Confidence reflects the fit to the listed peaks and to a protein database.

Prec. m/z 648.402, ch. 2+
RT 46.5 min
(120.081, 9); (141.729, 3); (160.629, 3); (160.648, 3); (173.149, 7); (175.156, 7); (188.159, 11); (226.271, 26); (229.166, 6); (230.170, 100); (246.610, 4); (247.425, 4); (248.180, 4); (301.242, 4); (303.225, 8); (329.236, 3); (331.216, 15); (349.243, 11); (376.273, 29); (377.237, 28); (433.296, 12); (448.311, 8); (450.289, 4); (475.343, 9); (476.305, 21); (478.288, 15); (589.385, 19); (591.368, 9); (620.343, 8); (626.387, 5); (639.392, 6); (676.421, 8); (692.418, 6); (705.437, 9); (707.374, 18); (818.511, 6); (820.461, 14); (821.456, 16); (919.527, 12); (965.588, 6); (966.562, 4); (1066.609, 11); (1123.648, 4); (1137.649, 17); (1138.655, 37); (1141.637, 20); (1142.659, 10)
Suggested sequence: (+229.16)-TFLTEVK(+229.16)
Confidence: 0.99
Modified residues: a TMT 6/10/11-plex tag on the N-terminus and a TMT 6/10/11-plex tag on K7 | Molecular formula: C55[13C]8H104N10[15N]2O16 | Intensity explained: 41% | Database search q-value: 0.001 | Protein: LIM domain kinase 2 (LIMK2, P53671) | Position in protein: 372-378 | Precursor neutral mass: 1294.789 Da | Residues the ladder does not order: none
Annotated peaks: y(1) (376.273); y(2) (475.343); y(4) (705.437); y(5) (818.511); y(6) (965.588); b(1) (331.216); b(2) (478.288); b(3) (591.368); b(4) (692.418); b(5) (821.456); a(1) (303.225); a(2) (450.289); precursor-H2O++ (639.392); Imm-F (120.081); cleaved tag (230.170)

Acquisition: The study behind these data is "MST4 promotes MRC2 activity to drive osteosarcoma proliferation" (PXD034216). Biological source: Homo sapiens. Conditions of this sample: strain: SaOS-2; material: osteosarcoma cells; tmt mix: MST4 overexpression and empty vector control, three replicates each. Digestion was done with trypsin. Mass spectrometer: Orbitrap Fusion. Fragmentation method: HCD.